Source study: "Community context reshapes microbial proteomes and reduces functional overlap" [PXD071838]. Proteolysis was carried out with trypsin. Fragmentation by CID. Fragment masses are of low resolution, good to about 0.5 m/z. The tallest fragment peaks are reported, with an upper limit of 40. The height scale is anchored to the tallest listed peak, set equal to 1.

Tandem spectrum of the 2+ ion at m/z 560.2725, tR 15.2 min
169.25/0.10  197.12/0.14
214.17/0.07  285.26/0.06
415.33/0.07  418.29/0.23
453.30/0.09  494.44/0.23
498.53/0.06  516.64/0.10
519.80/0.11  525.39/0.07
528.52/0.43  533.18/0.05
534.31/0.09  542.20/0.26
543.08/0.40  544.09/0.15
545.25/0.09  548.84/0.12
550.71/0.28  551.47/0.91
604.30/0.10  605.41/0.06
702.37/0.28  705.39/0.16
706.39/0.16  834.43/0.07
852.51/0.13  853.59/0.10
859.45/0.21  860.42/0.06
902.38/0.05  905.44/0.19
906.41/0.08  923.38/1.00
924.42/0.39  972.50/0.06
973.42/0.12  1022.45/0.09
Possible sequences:
1. PVAM[+15.9949]TADEAAK, 99%
Formula: C46H78N12O18S | Calculated mass: 1118.5278 Da | Mass error: +2.4 ppm | Share of listed intensity explained: 56% | Source protein: Pyruvate:ferredoxin oxidoreductase (SAMN02745229_01393, A0A1M5XY24) | Residues: 713-723 | Neutral mass: 1118.530 Da | Residues the ladder does not order: E8-A9
Fragment annotation:
y9: 923.38
prec-H2O++: 551.47
y9 isotope: 924.42
b7: 702.37
y4: 418.29
y9-H2O: 905.44
y7: 705.39
b2: 197.12
y8: 852.51
b10: 973.42
a2: 169.25
y6: 604.30
y9-H2O++: 453.30
y10: 1022.45
b4: 415.33
y8-H2O: 834.43
b9: 902.38
y5: 533.18